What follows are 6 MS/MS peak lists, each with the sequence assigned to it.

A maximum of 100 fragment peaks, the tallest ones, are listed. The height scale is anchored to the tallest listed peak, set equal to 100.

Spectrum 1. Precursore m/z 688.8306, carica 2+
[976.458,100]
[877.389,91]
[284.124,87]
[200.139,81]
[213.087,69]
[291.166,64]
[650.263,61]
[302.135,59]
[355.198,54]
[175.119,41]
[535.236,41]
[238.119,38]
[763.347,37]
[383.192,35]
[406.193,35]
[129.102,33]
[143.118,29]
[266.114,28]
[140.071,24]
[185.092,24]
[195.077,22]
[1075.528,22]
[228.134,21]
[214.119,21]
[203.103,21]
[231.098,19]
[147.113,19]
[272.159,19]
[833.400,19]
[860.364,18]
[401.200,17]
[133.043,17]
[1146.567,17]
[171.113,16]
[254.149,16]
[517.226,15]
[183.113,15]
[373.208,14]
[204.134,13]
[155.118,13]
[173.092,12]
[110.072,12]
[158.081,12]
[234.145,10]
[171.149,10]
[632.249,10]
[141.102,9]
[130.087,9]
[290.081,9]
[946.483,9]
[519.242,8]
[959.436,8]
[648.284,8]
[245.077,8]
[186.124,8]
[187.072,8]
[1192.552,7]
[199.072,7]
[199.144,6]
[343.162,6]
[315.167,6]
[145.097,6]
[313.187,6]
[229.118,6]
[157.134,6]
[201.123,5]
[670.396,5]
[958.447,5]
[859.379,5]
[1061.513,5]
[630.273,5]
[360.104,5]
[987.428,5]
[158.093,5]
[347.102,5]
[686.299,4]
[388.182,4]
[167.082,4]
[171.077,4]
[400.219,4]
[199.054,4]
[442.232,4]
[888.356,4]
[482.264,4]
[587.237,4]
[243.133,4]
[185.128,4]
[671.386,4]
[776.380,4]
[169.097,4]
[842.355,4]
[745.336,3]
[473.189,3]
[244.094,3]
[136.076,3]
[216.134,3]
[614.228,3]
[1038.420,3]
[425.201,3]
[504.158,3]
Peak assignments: 129.102 = y1-H2O, 130.087 = y1-NH3, 143.118 = internal AV-CO, 145.097 = internal TA-CO, 147.113 = y1, 171.113 = internal AV, 171.149 = internal VV-CO, 173.092 = internal TA, 186.124 = internal VN-CO, 199.144 = internal VV, 200.139 = internal NI-CO, 201.123 = internal ID-CO, 203.103 = a2, 213.087 = b2-H2O, 214.119 = internal VN, 216.134 = y2-H2O, 228.134 = internal NI, 229.118 = internal ID, 231.098 = b2, 234.145 = y2, 245.077 = internal DE, 254.149 = internal TAV-H2O, 272.159 = internal TAV, 284.124 = b3-H2O, 291.166 = y3, 302.135 = b3, 313.187 = internal VVN, 343.162 = internal NID, 360.104 = internal DED, 373.208 = a4, 383.192 = b4-H2O, 388.182 = y4-H2O, 401.200 = b4, 406.193 = y4, 442.232 = internal VNID, 473.189 = internal IDED, 482.264 = b5-H2O, 517.226 = y5-H2O, 535.236 = y5, 632.249 = y6-H2O, 650.263 = y6, 745.336 = y7-H2O, 763.347 = y7, 859.379 = y8-H2O, 860.364 = y8-NH3, 877.389 = y8, 958.447 = y9-H2O, 959.436 = y9-NH3, 976.458 = y9, 1075.528 = y10, 1146.567 = y11
Candidate: ETAVVNIDEDGSK 99%
Molecular formula: C56H93N15O25
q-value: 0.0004

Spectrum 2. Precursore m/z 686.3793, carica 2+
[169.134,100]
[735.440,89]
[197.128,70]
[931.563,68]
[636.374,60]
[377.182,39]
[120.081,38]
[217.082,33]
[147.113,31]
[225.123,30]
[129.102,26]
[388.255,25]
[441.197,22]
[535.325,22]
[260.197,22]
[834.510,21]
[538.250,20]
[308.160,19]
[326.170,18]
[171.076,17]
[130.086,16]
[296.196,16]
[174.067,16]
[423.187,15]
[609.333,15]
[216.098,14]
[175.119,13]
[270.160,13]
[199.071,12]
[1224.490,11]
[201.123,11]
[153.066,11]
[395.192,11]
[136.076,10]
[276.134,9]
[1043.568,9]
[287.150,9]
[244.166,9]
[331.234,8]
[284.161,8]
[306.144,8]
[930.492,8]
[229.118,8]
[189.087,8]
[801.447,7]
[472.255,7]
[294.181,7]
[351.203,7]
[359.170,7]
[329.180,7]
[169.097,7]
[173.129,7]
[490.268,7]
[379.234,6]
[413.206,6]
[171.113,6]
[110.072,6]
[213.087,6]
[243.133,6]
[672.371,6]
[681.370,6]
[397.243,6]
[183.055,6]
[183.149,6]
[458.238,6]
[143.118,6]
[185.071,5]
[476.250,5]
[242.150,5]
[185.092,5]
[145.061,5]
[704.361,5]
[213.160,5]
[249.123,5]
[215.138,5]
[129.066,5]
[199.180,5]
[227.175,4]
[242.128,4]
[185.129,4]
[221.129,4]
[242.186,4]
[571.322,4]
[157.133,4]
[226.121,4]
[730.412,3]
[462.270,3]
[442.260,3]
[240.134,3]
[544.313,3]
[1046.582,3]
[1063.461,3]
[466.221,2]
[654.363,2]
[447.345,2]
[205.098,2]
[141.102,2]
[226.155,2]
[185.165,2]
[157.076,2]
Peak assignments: 120.081 = F immonium, 129.066 = internal GA, 129.102 = y1-H2O, 130.086 = y1-NH3, 147.113 = y1, 157.133 = internal AL-CO, 173.129 = internal VT-CO, 185.092 = internal DP-CO, 185.129 = internal AL, 189.087 = internal TD-CO, 197.128 = a2, 199.071 = internal TD-H2O, 201.123 = internal VT, 205.098 = internal FG, 213.087 = internal DP, 215.138 = internal LT, 217.082 = internal TD, 221.129 = internal TF-CO, 225.123 = b2, 242.150 = internal GAL, 242.186 = y2-H2O, 249.123 = internal TF, 260.197 = y2, 276.134 = internal FGA, 296.196 = internal PVV, 306.144 = internal TFG, 308.160 = b3-H2O, 326.170 = b3, 331.234 = y3, 377.182 = internal TFGA, 388.255 = y4, 397.243 = internal PVVT, 413.206 = a4, 423.187 = b4-H2O, 441.197 = b4, 535.325 = y5, 538.250 = b5, 544.313 = internal PVVTF, 636.374 = y6, 735.440 = y7, 834.510 = y8, 931.563 = y9, 1046.582 = y10
Candidate: (-17.03)-QLTDPVVTFGALK 99%
Molecular formula: C64H102N14O19
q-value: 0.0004

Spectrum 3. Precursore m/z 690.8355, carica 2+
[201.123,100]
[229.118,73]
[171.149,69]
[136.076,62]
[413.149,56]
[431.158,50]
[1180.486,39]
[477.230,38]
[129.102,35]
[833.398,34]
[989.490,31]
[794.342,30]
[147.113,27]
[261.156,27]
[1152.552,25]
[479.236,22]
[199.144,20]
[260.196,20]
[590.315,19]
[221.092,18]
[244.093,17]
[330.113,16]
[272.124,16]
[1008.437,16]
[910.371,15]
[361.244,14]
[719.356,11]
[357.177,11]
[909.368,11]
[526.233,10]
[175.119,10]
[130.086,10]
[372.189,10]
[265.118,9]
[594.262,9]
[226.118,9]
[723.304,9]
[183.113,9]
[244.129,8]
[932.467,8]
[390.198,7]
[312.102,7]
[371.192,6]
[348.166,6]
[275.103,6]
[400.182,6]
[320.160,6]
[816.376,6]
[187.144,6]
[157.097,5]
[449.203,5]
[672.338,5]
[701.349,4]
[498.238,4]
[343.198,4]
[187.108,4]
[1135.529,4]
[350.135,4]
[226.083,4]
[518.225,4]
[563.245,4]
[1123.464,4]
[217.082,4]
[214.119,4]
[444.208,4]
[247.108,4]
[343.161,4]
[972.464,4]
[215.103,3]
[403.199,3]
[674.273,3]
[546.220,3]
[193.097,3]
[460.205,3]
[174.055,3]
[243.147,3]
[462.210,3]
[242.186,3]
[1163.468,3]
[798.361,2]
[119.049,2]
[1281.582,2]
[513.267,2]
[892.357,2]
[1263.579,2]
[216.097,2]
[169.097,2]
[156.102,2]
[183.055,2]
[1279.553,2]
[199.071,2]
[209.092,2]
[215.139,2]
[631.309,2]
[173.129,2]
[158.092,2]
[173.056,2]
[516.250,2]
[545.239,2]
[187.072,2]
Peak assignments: 129.102 = y1-H2O, 130.086 = y1-NH3, 136.076 = Y immonium, 147.113 = y1, 157.097 = internal GV, 193.097 = internal YG-CO, 199.071 = internal SE-H2O, 201.123 = a2, 214.119 = internal VN, 216.097 = internal NE-CO, 217.082 = internal SE, 221.092 = internal YG, 226.083 = internal NE-H2O, 229.118 = b2, 243.147 = y2-H2O, 244.093 = internal NE, 244.129 = y2-NH3, 261.156 = y2, 320.160 = internal YGV, 343.161 = internal VNE, 350.135 = internal EYG, 357.177 = internal NEL, 372.189 = y3-H2O, 390.198 = y3, 400.182 = internal GVNE, 444.208 = internal NELS, 449.203 = b4, 460.205 = y4-NH3, 477.230 = y4, 590.315 = y5, 701.349 = y6-H2O, 719.356 = y6, 816.376 = y7-NH3, 833.398 = y7, 932.467 = y8, 972.464 = y9-NH3, 989.490 = y9, 1135.529 = y10-NH3, 1152.552 = y10, 1263.579 = y11-H2O
Candidate: VEYGVNELSENK 99%
Molecular formula: C59H93N15O23
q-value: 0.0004

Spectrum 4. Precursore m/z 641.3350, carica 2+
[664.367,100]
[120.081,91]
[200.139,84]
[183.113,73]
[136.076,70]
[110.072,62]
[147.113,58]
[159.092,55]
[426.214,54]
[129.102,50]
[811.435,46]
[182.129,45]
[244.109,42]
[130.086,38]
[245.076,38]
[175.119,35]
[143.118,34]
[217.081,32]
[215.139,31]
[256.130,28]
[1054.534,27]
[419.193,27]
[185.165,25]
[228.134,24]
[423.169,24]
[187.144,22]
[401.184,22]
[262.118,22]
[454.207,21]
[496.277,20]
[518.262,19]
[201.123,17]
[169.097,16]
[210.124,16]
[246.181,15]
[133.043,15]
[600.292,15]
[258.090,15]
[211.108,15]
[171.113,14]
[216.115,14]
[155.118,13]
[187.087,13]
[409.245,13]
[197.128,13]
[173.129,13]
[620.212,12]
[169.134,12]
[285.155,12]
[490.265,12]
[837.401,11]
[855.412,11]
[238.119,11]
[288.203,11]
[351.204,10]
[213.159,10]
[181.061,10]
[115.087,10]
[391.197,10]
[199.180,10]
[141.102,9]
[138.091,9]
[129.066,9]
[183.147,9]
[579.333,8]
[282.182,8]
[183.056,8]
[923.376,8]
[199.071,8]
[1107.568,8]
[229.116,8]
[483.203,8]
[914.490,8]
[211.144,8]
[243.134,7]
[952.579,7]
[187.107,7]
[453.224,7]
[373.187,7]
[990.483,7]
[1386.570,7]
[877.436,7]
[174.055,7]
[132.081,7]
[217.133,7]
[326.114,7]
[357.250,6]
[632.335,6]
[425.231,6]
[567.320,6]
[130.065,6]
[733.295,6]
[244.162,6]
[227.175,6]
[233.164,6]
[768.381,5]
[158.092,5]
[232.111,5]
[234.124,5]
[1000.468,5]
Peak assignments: 120.081 = F immonium, 129.102 = y1-H2O, 130.086 = y1-NH3, 136.076 = Y immonium, 147.113 = y1, 159.092 = W immonium, 200.139 = a2, 210.124 = b2-H2O, 211.108 = b2-NH3, 228.134 = b2, 238.119 = internal PAS-H2O, 246.181 = y2, 256.130 = internal PAS, 285.155 = b3, 409.245 = y3, 419.193 = internal PASY, 453.224 = b4-H2O, 454.207 = b4-NH3, 496.277 = y4, 518.262 = internal PASYV, 600.292 = b5-H2O, 632.335 = p-H2O²⁺, 664.367 = y6, 768.381 = b7-H2O, 811.435 = y7, 855.412 = b8-H2O, 1054.534 = y9
Candidate: QVGWFPASYVK 99%
Molecular formula: C63H88N14O15
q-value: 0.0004

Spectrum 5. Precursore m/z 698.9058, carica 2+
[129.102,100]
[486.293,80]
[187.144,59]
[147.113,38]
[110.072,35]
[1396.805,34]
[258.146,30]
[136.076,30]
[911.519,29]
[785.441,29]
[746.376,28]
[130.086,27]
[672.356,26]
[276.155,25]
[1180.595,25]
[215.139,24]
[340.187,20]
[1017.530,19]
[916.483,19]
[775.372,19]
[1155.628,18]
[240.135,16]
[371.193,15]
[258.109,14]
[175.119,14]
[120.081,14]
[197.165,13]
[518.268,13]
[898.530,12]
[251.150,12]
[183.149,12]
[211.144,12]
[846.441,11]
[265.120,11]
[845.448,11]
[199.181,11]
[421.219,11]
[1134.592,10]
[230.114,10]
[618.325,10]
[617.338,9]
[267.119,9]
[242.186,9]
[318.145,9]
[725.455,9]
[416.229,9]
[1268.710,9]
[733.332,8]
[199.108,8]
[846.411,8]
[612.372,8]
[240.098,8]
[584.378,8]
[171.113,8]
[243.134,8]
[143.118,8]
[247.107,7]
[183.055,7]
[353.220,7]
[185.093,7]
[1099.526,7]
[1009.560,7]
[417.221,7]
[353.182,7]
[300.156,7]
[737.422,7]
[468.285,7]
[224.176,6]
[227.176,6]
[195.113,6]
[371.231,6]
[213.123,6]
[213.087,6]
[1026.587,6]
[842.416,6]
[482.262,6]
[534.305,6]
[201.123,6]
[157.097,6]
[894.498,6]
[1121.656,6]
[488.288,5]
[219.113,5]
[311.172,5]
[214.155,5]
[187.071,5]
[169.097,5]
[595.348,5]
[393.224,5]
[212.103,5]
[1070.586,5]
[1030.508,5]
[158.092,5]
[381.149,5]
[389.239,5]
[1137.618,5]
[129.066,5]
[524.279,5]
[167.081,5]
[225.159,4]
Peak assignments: 129.102 = y1-H2O, 130.086 = y1-NH3, 147.113 = y1, 224.176 = b2-H2O, 225.159 = b2-NH3, 242.186 = b2, 258.146 = y2-H2O, 276.155 = y2, 300.156 = internal LGE, 340.187 = internal EPL, 353.182 = internal LEQ-H2O, 353.220 = b3-H2O, 371.193 = internal LEQ, 371.231 = b3, 389.239 = y3, 393.224 = y7²⁺, 468.285 = y4-H2O, 482.262 = b4-NH3, 486.293 = y4, 584.378 = a5, 595.348 = b5-NH3, 612.372 = b5, 617.338 = b11-NH3²⁺, 672.356 = y6, 725.455 = b6, 785.441 = y7, 894.498 = b8-NH3, 898.530 = y8, 911.519 = b8, 1009.560 = y9-NH3, 1026.587 = y9, 1121.656 = b10, 1137.618 = y10-H2O, 1155.628 = y10, 1268.710 = y11, 1396.805 = p
Candidate: KLEQILGEPLEK 99%
Molecular formula: C63H109N15O20
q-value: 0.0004

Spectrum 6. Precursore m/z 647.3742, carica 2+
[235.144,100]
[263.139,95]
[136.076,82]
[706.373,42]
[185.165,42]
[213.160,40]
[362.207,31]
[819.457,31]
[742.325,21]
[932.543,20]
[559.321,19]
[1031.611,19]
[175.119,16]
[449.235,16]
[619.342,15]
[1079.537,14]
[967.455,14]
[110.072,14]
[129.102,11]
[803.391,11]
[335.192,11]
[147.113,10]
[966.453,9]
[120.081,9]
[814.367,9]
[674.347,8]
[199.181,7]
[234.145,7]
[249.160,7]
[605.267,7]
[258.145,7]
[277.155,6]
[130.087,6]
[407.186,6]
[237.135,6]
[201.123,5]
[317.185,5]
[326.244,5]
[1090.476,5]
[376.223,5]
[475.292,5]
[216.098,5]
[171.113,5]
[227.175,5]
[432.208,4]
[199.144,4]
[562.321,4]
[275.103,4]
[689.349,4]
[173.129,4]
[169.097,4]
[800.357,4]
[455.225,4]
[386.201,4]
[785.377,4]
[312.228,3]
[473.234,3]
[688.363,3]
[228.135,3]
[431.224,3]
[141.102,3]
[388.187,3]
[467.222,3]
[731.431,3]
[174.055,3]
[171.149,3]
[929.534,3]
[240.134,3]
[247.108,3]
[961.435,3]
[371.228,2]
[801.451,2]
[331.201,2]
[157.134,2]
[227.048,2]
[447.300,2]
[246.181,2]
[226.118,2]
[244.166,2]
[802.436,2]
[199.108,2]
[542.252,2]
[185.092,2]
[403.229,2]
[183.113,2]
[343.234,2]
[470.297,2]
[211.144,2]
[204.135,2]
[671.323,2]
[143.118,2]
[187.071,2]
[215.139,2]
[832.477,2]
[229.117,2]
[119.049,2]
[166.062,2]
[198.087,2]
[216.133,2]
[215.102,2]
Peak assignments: 129.102 = y1-H2O, 130.087 = y1-NH3, 136.076 = Y immonium, 143.118 = internal GL-CO, 147.113 = y1, 171.113 = internal GL, 171.149 = internal VV-CO, 173.129 = internal IS-CO, 183.113 = internal IS-H2O, 185.165 = internal VL-CO, 198.087 = internal NT-H2O, 199.144 = internal VV, 199.181 = internal LI-CO, 201.123 = internal IS, 213.160 = internal VL, 216.098 = internal NT, 216.133 = y2-H2O, 227.175 = internal LI, 228.135 = internal LN, 234.145 = y2, 235.144 = a2, 240.134 = internal ISG-H2O, 258.145 = internal ISG, 263.139 = b2, 312.228 = internal VVL, 317.185 = y3-H2O, 326.244 = internal VLI, 335.192 = y3, 362.207 = b3, 371.228 = internal LISG, 386.201 = internal GLNT, 431.224 = y4-H2O, 432.208 = y4-NH3, 447.300 = a4, 449.235 = y4, 475.292 = b4, 562.321 = y5, 619.342 = y6, 688.363 = y7-H2O, 689.349 = y7-NH3, 706.373 = y7, 801.451 = y8-H2O, 802.436 = y8-NH3, 819.457 = y8, 932.543 = y9, 1031.611 = y10
Candidate: YVVLISGLNTSK 99%
Molecular formula: C59H100N14O18
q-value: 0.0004

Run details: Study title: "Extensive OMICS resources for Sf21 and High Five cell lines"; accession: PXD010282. Species listed for the study: Spodoptera frugiperda and Trichoplusia ni. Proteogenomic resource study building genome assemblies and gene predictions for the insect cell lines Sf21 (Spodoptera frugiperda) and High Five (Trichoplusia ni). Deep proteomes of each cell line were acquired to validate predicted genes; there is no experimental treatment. Digestion of the proteins employed trypsin. Fragment peaks have been charge-reduced to 1+ wherever their charge could be determined.